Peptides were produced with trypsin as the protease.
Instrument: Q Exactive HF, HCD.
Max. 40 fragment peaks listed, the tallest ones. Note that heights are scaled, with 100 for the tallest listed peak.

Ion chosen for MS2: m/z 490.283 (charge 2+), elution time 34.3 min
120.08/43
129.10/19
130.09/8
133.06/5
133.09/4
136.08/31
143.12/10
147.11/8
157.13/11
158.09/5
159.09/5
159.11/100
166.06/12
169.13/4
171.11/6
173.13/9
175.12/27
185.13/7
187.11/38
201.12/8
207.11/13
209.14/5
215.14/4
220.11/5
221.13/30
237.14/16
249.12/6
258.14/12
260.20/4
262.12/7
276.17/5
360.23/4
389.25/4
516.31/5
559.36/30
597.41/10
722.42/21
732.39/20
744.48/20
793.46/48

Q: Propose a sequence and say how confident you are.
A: SVAYGLLTR (0.99)

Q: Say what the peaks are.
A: a2 159.11, y7 793.46, b2 187.11, immonium Y 136.08, y5 559.36, y1 175.12, y6 722.42, b3 258.14, int. VA-CO 143.12, int. VA 171.11, y1-NH3 158.09, y2 276.17, y3 389.25, int. LT 215.14

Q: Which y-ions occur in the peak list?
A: y1, y2, y3, y5, y6 and y7.

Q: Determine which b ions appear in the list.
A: b2 and b3.

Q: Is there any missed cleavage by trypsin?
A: None were missed.

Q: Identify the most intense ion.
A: The ion a2 accounts for m/z 159.11: the first 2 residues (SV), charge 1+, minus CO.